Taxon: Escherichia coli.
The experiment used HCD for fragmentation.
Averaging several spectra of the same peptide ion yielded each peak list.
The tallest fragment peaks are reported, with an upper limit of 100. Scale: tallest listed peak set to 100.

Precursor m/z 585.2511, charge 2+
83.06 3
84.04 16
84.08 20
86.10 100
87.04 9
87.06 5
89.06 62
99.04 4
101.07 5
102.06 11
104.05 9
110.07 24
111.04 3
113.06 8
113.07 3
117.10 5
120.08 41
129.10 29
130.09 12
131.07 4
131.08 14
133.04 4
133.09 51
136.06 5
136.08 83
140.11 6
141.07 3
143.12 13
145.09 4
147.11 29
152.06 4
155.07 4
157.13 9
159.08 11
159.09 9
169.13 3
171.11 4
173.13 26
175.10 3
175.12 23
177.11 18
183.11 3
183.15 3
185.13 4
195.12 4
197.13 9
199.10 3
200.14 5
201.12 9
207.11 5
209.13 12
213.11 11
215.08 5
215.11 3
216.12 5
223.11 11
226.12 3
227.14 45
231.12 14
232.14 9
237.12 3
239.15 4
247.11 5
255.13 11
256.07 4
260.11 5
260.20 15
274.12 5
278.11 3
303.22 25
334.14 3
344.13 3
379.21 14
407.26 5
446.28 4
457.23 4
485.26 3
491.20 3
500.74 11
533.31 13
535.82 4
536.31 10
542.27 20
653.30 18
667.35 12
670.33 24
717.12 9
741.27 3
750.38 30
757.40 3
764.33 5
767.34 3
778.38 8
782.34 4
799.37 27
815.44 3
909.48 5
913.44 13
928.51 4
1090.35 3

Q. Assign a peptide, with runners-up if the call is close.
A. ASYT[+79.9663]MEFLK
Confidence in the match: 0.99

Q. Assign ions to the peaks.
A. immonium E-H2O 84.04 | immonium K-NH3 84.08 | immonium L/I 86.10 | immonium E 102.06 | immonium M 104.05 | immonium F 120.08 | y1-H2O 129.10 | y1-NH3 130.09 | a2 131.08 | immonium Y 136.08 | b2-H2O 141.07 | y1 147.11 | b2 159.08 | y2 260.20 | y3 407.26 | y7-H3PO4 2+ 457.23 | y8-H3PO4 2+ 500.74 | y4 536.31 | y5 667.35 | y6-H3PO4 750.38 | y7-H3PO4 913.44

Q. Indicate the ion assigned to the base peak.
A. Assignment for m/z 86.10: immonium L/I, i.e. the immonium ion of leucine or isoleucine.

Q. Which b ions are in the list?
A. b2.

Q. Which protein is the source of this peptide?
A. Elongation factor G (fusA, P0A6M8), residues 678 to 686.

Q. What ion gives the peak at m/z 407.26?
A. Ion: y3. m/z: 407.26. Corresponds to the last 3 residues (FLK), charge 1+.